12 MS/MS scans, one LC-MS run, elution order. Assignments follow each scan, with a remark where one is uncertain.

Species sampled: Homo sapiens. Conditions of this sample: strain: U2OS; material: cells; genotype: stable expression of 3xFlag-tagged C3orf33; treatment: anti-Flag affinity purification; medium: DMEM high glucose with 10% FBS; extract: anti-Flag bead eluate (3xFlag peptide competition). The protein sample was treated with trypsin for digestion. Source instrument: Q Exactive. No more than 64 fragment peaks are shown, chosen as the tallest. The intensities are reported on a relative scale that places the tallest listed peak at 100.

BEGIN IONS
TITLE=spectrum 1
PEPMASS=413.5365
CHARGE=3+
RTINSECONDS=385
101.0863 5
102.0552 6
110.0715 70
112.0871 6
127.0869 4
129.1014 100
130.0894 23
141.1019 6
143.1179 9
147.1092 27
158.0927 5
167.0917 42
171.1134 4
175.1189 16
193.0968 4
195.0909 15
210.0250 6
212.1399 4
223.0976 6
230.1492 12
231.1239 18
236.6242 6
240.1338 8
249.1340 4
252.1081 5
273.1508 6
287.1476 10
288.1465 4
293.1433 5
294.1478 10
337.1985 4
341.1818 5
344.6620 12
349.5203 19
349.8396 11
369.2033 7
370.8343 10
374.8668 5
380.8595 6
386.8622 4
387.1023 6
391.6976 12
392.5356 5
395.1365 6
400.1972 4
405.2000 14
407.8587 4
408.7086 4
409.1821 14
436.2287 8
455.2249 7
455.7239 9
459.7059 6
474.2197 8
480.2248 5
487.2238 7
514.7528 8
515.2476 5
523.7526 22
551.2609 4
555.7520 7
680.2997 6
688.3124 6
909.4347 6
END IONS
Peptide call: unidentified

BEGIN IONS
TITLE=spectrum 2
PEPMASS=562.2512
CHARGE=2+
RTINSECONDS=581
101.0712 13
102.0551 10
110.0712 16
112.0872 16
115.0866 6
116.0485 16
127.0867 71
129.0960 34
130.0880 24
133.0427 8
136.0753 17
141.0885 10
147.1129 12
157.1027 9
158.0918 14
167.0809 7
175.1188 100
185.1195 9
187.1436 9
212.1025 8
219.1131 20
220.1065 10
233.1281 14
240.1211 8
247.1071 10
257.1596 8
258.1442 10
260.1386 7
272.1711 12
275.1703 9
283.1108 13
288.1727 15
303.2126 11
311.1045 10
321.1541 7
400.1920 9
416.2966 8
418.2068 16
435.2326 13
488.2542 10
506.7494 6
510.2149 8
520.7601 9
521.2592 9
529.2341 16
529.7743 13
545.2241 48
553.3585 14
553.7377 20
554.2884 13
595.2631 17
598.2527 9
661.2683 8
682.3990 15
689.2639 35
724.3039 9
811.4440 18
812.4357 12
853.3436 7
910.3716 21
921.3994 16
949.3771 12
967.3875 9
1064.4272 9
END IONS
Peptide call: [+57.0215]-RGEEC[+57.0215]PYR
ID confidence: fair
Also possible: RGE[+57.0215]EC[+57.0215]PYR (speculative)
The fragments leave the site open.
Peak identities, assuming the first: y1 = 175.1188, b5 = 689.2639, y7 = 910.3716, p-NH3++ = 553.7377, y4 = 595.2631, immonium Y = 136.0753, b4 = 529.2341, immonium R-NH3 = 112.0872, y3-NH3 = 418.2068, y1-NH3 = 158.0918, y3 = 435.2326, b7 = 949.3771, immonium E = 102.0551, y5 = 724.3039, b3 = 400.1920, immonium C(cam) = 133.0427, a5 = 661.2683, y6 = 853.3436, y2-NH3 = 321.1541

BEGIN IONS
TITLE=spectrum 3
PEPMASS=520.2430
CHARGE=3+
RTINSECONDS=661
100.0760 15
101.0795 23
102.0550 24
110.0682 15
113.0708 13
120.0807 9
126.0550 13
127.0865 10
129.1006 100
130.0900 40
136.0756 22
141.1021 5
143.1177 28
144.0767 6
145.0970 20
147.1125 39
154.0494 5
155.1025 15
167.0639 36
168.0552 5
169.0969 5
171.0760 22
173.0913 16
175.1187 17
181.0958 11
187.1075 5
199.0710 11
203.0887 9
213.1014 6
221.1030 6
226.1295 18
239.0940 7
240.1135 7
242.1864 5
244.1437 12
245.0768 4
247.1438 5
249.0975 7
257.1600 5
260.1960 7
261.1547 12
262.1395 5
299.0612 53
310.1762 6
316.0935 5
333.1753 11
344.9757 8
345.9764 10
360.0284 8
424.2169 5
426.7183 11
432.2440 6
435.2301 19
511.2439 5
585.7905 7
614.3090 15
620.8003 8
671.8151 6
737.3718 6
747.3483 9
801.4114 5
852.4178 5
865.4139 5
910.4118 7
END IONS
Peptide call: ESDGFREE[+57.0215]KNYK
ID confidence: speculative
Also possible: ESDGFRE[+57.0215]EKNYK (speculative); ESDGFREEK[+57.0215]NYK (speculative)
The fragments leave the site open.
Peak identities, assuming the first: y1-H2O = 129.1006, y1 = 147.1125, a1 = 102.0550, immonium Y = 136.0756, y9++ = 614.3090, b2-H2O = 199.0710, immonium F = 120.0807, y8++ = 585.7905, y10++ = 671.8151, y2 = 310.1762, y3 = 424.2169

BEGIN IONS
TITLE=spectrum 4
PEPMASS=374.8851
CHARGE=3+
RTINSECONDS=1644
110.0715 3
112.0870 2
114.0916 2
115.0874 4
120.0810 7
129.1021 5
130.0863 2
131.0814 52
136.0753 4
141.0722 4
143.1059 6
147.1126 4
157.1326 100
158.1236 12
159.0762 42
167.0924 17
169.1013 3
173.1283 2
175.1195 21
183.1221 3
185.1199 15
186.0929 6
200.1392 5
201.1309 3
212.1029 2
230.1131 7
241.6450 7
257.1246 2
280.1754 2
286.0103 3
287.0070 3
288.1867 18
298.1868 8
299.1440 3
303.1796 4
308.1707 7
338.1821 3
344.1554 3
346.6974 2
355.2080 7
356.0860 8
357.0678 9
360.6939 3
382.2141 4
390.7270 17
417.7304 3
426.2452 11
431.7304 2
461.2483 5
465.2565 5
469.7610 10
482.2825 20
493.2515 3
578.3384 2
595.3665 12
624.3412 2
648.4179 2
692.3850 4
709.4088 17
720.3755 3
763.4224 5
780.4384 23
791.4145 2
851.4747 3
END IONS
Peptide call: AISAANLH[+57.0215]LR
ID confidence: fair
Also possible: -
Peak identities: a2 = 157.1326, int. SA-CO = 131.0814, int. SA = 159.0762, y6 = 780.4384, y1 = 175.1195, y3 = 482.2825, y5 = 709.4088, y6++ = 390.7270, y4 = 595.3665, y7++ = 426.2452, y8++ = 469.7610, y4++ = 298.1868, int. LH[+57.0215] = 308.1707, y5++ = 355.2080, int. SAA = 230.1131, y3++ = 241.6450, y3-NH3 = 465.2565, y6-NH3 = 763.4224, y8-NH3++ = 461.2483, y5-NH3 = 692.3850, y6-NH3++ = 382.2141, int. SAAN = 344.1554, int. ANLH[+57.0215] = 493.2515, y7-NH3++ = 417.7304, immonium H = 110.0715, int. LH[+57.0215]-CO = 280.1754, immonium R-NH3 = 112.0870, y5-NH3++ = 346.6974, int. AAN = 257.1246, int. SAA-H2O = 212.1029, y4-NH3 = 578.3384

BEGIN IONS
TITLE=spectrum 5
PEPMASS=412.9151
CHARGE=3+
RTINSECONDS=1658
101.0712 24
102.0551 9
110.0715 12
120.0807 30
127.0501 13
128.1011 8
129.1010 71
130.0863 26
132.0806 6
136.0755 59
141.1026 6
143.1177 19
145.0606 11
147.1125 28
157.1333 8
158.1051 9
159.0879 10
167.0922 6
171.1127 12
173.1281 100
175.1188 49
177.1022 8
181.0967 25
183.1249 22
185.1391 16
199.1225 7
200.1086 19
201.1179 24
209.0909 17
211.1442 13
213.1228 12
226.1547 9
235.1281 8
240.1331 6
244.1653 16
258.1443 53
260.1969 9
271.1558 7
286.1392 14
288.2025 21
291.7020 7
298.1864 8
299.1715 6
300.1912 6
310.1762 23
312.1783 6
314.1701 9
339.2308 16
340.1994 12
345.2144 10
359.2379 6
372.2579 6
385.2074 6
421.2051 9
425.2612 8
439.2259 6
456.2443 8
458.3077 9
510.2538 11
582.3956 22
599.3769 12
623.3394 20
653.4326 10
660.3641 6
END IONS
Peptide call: [+57.0215]-DLVAQAPLKPK
ID confidence: tentative
Also possible: D[+57.0215]LVAQAPLKPK (speculative)
The fragments leave the site open.
Peak identities, assuming the first: y1-H2O = 129.1010, a2 = 258.1443, y1 = 147.1125, y1-NH3 = 130.0863, immonium Q = 101.0712, y5 = 582.3956, y2 = 244.1653, b2 = 286.1392, a1 = 145.0606, y6 = 653.4326, y2-H2O = 226.1547, b4 = 456.2443, y5++ = 291.7020, y3 = 372.2579, b3 = 385.2074

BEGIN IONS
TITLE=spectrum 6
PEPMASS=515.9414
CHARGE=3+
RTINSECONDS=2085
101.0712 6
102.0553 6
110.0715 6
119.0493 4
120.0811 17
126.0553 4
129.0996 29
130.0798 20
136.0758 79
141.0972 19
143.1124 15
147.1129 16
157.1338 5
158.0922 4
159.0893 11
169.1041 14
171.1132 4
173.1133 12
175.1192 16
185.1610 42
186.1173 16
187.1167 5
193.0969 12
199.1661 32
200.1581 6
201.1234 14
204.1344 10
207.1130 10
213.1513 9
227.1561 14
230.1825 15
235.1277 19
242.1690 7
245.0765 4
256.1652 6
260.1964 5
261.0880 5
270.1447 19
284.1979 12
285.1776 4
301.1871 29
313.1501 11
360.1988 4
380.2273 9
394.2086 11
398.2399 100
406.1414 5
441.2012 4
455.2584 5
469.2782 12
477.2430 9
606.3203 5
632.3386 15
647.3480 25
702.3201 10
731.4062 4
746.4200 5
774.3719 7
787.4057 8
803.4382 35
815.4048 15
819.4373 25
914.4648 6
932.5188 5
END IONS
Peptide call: [+57.0215]-SGKWEGLVYAPPGK
ID confidence: tentative
Also possible: SGK[+57.0215]WEGLVYAPPGK (speculative); SGKWE[+57.0215]GLVYAPPGK (speculative)
The fragments leave the site open.
Peak identities, assuming the first: y4 = 398.2399, immonium Y = 136.0758, y3 = 301.1871, y1 = 147.1129, y6 = 632.3386, b7 = 815.4048, y5 = 469.2782, immonium W = 159.0893, b3-NH3 = 313.1501, b6 = 702.3201, y2 = 204.1344, y4-H2O = 380.2273, a7 = 787.4057, b8 = 914.4648, immonium E = 102.0553, y7 = 731.4062

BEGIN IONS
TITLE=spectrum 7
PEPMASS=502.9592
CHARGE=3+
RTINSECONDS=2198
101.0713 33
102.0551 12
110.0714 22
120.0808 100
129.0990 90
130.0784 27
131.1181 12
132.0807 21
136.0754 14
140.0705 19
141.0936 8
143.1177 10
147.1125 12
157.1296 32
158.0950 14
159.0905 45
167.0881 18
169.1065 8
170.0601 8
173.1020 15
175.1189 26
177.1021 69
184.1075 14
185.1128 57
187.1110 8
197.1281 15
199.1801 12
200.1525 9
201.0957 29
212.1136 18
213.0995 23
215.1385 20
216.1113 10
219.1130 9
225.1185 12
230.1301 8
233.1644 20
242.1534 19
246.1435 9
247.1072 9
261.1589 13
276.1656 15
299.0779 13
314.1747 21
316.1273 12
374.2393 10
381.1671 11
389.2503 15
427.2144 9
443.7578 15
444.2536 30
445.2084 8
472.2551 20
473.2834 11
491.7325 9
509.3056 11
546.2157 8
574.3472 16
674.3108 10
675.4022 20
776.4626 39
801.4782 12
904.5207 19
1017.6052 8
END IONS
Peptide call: QTFLLQTTK[+57.0215]LTR
ID confidence: fair
Also possible: -
Peak identities: immonium F = 120.0808, y6 = 776.4626, a1 = 101.0713, y7-NH3++ = 444.2536, y1 = 175.1189, b4-H2O = 472.2551, y7 = 904.5207, y3 = 389.2503, y2 = 276.1656, y7-H2O++ = 443.7578, y1-NH3 = 158.0950, y8++ = 509.3056, y8 = 1017.6052

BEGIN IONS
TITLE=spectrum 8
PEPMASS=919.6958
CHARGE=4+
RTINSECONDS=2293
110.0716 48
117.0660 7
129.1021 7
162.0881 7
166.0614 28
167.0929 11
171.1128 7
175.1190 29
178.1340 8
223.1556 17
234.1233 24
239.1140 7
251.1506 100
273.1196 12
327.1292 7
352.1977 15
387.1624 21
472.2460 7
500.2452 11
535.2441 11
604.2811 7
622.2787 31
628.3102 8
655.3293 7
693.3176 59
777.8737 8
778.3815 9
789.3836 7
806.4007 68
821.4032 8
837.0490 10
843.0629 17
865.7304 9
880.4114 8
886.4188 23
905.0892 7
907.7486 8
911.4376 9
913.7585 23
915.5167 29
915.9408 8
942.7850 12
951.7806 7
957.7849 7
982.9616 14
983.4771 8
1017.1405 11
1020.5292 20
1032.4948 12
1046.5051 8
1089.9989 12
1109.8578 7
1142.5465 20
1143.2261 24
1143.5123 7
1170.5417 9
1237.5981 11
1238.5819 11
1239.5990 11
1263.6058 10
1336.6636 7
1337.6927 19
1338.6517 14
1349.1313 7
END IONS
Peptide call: LHTFESHKDEIFQVHWSPH[+57.0215]NETILASSGTDR
ID confidence: speculative
Also possible: LHTFESHKDEIFQVH[+57.0215]WSPHNETILASSGTDR (speculative)
The fragments leave the site open.
Peak identities, assuming the first: b2 = 251.1506, y8 = 806.4007, y7 = 693.3176, immonium H = 110.0716, y6 = 622.2787, y1 = 175.1190, y10 = 1020.5292, y29+++ = 1142.5465, b20+++ = 843.0629, a2 = 223.1556, b3 = 352.1977, y17++ = 982.9616, y2-NH3 = 273.1196, y18++ = 1032.4948, y5 = 535.2441, y12 = 1263.6058, y14++ 13C = 778.3815, b15-H2O++ = 915.9408, y15++ = 821.4032, y14++ = 777.8737, b5 = 628.3102, int. HT = 239.1140, y8-NH3 = 789.3836, b10-NH3++ = 604.2811

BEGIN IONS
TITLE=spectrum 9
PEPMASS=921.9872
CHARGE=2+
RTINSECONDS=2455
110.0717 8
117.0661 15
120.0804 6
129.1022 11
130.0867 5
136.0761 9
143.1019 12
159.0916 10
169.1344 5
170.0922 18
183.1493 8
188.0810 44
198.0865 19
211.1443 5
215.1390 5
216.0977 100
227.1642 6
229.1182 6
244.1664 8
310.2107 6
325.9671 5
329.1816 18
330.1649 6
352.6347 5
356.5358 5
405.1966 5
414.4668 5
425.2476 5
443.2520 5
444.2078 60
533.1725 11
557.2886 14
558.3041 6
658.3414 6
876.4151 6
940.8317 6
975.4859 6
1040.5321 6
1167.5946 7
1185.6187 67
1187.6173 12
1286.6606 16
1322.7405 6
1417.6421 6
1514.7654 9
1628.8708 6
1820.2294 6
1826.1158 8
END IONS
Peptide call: [+57.0215]-SAIDLTPIVVEDKEEK
ID confidence: fair
Also possible: -
Peak identities: b2 = 216.0977, y10 = 1185.6187, b4 = 444.2078, b2-H2O = 198.0865, b3 = 329.1816, y11 = 1286.6606, a1 = 117.0661, b5 = 557.2886, y1-H2O = 129.1022, y13 = 1514.7654, int. PI-CO = 183.1493, y10-H2O = 1167.5946, int. PIV = 310.2107, y7 = 876.4151, y8 = 975.4859, b6 = 658.3414, int. ID = 229.1182, int. DLT = 330.1649, int. LT = 215.1390, y3 = 405.1966, int. PI = 211.1443, y1-NH3 = 130.0867

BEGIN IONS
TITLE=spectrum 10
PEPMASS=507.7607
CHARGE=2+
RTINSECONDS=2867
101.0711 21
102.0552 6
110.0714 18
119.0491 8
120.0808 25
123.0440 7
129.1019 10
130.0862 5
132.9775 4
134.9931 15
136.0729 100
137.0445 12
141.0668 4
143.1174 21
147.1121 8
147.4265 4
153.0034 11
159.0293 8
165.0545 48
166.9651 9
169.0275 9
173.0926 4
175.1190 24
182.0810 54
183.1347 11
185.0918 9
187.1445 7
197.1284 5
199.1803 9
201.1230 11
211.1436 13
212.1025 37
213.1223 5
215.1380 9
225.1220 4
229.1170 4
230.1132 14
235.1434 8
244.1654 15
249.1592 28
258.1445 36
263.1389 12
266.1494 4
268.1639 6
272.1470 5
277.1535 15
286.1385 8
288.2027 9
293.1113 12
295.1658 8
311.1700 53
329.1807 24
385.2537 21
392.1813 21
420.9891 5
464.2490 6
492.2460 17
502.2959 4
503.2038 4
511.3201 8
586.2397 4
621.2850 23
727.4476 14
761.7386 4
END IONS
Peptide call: [+57.0215]-ATVYEVIY
ID confidence: fair
Also possible: -
Peak identities: immonium Y = 136.0729, y1 = 182.0810, b3-H2O = 311.1700, b2-H2O = 212.1025, b3 = 329.1807, b5 = 621.2850, int. VYE = 392.1813, a1 = 101.0711, b4 = 492.2460, y2-H2O = 277.1535, b2 = 230.1132, y2 = 295.1658, a4 = 464.2490, immonium E = 102.0552

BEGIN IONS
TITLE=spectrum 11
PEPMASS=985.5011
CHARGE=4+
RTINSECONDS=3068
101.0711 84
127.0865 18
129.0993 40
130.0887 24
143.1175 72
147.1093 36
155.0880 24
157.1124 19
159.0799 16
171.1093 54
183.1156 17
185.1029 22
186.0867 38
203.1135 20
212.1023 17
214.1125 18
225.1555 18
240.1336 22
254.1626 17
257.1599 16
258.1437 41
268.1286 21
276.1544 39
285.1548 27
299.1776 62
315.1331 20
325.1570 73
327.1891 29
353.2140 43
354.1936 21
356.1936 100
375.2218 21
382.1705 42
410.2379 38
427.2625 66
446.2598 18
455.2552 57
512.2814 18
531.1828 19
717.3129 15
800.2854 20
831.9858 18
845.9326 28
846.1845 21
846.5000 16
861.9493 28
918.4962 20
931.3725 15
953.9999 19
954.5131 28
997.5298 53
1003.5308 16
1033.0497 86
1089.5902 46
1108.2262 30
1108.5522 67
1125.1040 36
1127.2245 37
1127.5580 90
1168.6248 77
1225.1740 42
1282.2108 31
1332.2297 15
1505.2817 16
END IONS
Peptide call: unknown

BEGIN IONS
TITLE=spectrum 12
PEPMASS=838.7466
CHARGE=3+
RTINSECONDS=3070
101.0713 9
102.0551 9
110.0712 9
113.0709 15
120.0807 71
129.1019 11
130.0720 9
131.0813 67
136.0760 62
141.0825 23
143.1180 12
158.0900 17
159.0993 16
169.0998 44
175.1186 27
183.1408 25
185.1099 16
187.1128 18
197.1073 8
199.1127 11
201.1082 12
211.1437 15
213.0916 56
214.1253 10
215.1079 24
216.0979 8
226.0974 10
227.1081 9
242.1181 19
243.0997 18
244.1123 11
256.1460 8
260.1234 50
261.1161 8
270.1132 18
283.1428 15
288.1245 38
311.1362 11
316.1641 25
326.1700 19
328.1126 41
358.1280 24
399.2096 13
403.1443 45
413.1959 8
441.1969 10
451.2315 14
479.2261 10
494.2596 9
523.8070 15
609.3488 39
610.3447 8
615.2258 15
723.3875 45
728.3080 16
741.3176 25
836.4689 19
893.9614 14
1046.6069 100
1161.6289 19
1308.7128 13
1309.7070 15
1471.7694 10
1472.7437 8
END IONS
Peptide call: [+57.0215]-TEDPDLPAFYFDPLINPISHR
ID confidence: tentative
Also possible: TE[+57.0215]DPDLPAFYFDPLINPISHR (speculative)
The fragments leave the site open.
Peak identities, assuming the first: y9 = 1046.6069, immonium F = 120.0807, a1 = 131.0813, immonium Y = 136.0760, a2 = 260.1234, b3 = 403.1443, y6 = 723.3875, int. DPD = 328.1126, y5 = 609.3488, y1 = 175.1186, int. PAF = 316.1641, int. PAFYFD = 741.3176, int. PDL = 326.1700, y10 = 1161.6289, y7 = 836.4689, b2-H2O = 270.1132, y1-NH3 = 158.0900, b6 = 728.3080, int. LP = 211.1437, b5 = 615.2258, int. FY-CO = 283.1428, y11 13C = 1309.7070, y9++ = 523.8070, y15++ = 893.9614, y11 = 1308.7128, y3 = 399.2096, int. FY = 311.1362, int. DPDL = 441.1969, int. PAFY = 479.2261, y12 = 1471.7694, immonium E = 102.0551, immonium H = 110.0712, int. PDLPA = 494.2596